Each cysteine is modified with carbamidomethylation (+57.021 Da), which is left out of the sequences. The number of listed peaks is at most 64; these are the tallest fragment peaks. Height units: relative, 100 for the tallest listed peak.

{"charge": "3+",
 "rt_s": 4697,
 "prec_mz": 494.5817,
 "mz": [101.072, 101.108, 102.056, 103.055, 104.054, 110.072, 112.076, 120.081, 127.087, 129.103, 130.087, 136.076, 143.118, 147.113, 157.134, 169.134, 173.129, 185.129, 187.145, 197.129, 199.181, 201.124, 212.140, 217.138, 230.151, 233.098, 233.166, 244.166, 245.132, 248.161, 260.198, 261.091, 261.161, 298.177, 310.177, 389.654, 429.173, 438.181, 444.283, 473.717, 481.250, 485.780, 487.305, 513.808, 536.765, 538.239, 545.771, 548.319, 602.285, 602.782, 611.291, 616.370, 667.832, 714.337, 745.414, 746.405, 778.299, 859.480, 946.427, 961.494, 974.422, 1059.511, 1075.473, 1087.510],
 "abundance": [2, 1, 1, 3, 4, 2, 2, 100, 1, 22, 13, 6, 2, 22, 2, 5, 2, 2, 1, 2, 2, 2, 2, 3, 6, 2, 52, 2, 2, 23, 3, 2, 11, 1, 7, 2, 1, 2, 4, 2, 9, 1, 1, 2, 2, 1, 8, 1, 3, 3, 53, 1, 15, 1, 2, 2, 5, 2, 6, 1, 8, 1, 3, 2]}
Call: FLMECRNSPVTK, very high
PTMs: only the fixed ones; Chemical formula: C63H104N18O19S2; Calculated monoisotopic mass: 1480.7167 Da; Precursor mass error: +4.5 ppm; Protein: Eukaryotic translation initiation factor 4E-binding protein 1 (EIF4EBP1, Q13541); Residues: 58-69; Species: Homo sapiens; Neutral mass: 1480.723 Da
Assignments:
147.113 y1
248.161 y2
444.283 y4
961.494 y8
481.250 y8++
545.771 y9++
611.291 y10++
667.832 y11++
261.161 b2
129.103 y1-H2O
130.087 y1-NH3
230.151 y2-H2O
536.765 y9-H2O++
602.285 y10-H2O++
602.782 y10-NH3++
233.166 a2
169.134 internal PV-CO
173.129 internal VT-CO
197.129 internal PV
201.124 internal VT
217.138 internal LM-CO
233.098 internal ME-CO
245.132 internal LM
261.091 internal ME
298.177 internal PVT
101.108 K immonium
102.056 E immonium
104.054 M immonium
120.081 F immonium

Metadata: The sample is from Homo sapiens. Conditions of this sample: material: colorectal tissue, microdissected cells (FFPE); clinical group: cancer. The enzyme used for digestion was trypsin. Fragmentation | HCD.